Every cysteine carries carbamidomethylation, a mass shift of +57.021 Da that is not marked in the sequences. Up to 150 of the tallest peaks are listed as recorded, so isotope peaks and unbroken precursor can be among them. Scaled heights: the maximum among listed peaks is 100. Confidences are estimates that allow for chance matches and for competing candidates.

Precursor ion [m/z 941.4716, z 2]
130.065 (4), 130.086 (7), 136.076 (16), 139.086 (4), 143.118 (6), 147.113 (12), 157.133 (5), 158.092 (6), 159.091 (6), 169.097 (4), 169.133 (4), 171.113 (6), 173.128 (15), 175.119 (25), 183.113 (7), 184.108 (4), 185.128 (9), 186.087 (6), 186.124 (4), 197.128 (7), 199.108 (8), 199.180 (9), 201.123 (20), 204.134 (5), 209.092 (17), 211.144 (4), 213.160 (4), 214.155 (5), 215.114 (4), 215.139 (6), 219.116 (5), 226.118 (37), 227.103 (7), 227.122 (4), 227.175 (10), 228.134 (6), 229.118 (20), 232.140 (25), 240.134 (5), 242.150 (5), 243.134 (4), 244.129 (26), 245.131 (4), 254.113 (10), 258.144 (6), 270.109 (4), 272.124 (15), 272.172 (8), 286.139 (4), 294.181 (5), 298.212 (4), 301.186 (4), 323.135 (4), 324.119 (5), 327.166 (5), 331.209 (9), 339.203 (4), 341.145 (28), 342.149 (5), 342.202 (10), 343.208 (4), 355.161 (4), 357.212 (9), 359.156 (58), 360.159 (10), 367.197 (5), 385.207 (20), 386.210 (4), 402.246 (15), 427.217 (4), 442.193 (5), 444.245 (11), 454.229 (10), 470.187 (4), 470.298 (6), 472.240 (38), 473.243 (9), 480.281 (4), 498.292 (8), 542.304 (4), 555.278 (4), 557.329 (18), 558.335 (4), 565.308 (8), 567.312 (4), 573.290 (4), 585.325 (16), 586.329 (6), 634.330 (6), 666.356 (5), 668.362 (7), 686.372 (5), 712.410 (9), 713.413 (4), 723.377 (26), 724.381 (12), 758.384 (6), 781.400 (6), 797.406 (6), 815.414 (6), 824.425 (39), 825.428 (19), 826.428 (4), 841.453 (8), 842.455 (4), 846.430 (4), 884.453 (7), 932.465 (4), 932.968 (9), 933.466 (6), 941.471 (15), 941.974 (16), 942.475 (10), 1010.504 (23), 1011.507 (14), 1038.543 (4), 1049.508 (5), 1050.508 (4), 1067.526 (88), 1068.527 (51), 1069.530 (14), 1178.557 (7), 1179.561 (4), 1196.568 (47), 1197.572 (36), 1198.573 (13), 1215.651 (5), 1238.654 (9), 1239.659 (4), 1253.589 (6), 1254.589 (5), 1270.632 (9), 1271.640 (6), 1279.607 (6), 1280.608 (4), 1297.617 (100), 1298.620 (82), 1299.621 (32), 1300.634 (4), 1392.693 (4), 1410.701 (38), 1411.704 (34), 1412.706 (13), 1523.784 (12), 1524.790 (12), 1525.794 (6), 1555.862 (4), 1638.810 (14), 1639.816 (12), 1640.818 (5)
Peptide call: DKDLLTEGWTGTYAVGR - 0.99
Modified residues: none; Precursor error: +1.0 ppm; Cleavages seen: 15 of 16; Observed mass: 1880.929 Da; Order taken from the database: D1-K2
Labelled peaks: 136.076 is Imm-Y, 143.118 is internal AV-CO, 158.092 is y1-NH3, 159.091 is Imm-W, 171.113 is internal AV, 175.119 is y1, 197.128 is internal LT-H2O, 199.180 is internal LL-CO, 201.123 is internal DL-CO, 215.114 is y2-NH3, 215.139 is internal LT, 226.118 is b2-H2O, 227.103 is b2-NH3, 227.122 is b2-H2O iso1, 227.175 is internal LL, 228.134 is internal AVG, 229.118 is internal DL, 232.140 is y2, 244.129 is b2, 245.131 is b2 iso1, 331.209 is y3, 341.145 is b3-H2O, 342.149 is b3-H2O iso1, 342.202 is internal DLL, 343.208 is internal DLL iso1, 357.212 is internal KDL, 359.156 is b3, 360.159 is b3 iso1, 402.246 is y4, 444.245 is a4, 454.229 is b4-H2O, 470.298 is internal KDLL, 472.240 is b4, 473.243 is b4 iso1, 557.329 is a5, 558.335 is a5 iso1, 565.308 is y5, 567.312 is b5-H2O, 585.325 is b5, 586.329 is b5 iso1, 666.356 is y6, 668.362 is b6-H2O, 686.372 is b6, 723.377 is y7, 724.381 is y7 iso1, 797.406 is b7-H2O, 815.414 is b7, 824.425 is y8, 825.428 is y8 iso1, 826.428 is y8 iso2, 932.465 is precursor-H2O 2+, 932.968 is precursor-H2O 2+ iso1, 933.466 is precursor-H2O 2+ iso2, 941.471 is precursor 2+, 941.974 is precursor 2+ iso1, 942.475 is precursor 2+ iso2, 1010.504 is y9, 1011.507 is y9 iso1, 1049.508 is y10-H2O, 1050.508 is y10-H2O iso1, 1067.526 is y10, 1068.527 is y10 iso1, 1069.530 is y10 iso2, 1178.557 is y11-H2O, 1179.561 is y11-H2O iso1, 1196.568 is y11, 1197.572 is y11 iso1, 1198.573 is y11 iso2, 1279.607 is y12-H2O, 1280.608 is y12-H2O iso1, 1297.617 is y12, 1298.620 is y12 iso1, 1299.621 is y12 iso2, 1300.634 is y12 iso3, 1392.693 is y13-H2O, 1410.701 is y13, 1411.704 is y13 iso1, 1412.706 is y13 iso2, 1523.784 is y14, 1524.790 is y14 iso1, 1525.794 is y14 iso2, 1638.810 is y15, 1639.816 is y15 iso1, 1640.818 is y15 iso2

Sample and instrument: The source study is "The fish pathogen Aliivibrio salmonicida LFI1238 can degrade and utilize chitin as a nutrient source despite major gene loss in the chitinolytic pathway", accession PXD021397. organism=Aliivibrio salmonicida LFI1238. Sample details: strain: LFI1238; medium: minimal medium with 1% beta-chitin as sole carbon source; time: mid-exponential phase. Digestion: trypsin. The fragmentation method was HCD, and the measurements were made on Q Exactive.